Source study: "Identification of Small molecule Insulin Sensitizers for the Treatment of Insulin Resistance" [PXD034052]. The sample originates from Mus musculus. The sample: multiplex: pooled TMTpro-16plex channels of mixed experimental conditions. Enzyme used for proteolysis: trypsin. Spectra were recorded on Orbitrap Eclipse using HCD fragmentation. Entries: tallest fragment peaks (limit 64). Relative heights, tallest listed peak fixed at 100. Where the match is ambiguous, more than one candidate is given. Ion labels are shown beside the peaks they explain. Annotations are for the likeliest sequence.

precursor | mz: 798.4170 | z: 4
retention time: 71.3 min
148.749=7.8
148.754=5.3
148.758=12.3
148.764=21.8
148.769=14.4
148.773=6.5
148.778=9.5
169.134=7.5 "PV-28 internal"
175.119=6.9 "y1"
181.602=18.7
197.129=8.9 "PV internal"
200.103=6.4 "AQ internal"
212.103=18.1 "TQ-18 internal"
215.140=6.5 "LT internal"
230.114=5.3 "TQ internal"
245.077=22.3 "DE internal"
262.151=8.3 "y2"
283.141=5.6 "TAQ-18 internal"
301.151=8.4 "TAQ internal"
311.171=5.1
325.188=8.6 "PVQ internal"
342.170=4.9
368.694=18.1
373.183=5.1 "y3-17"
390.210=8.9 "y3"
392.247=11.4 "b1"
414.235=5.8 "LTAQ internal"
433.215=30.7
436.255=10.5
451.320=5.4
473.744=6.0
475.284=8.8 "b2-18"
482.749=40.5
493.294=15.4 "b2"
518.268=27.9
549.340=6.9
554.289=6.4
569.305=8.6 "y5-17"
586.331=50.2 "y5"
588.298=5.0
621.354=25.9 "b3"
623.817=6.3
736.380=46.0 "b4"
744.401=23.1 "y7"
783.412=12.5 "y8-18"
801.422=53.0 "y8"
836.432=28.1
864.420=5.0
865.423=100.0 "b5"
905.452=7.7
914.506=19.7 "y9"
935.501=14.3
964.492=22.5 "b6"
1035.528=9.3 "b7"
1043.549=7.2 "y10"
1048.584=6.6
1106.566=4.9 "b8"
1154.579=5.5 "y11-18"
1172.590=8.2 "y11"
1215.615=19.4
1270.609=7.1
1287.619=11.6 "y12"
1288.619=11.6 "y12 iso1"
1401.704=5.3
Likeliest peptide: (tmtpro)-STQDEVAASAILTAQLDEELGGTPVQSR (prob. 99%)
PTMs: a TMTpro tag on the N-terminus; Chemical formula: C128[13C]7H225N35[15N]2O51; Theoretical neutral mass: 3189.6326 Da; Explained intensity: 62%; Measured neutral mass: 3189.639 Da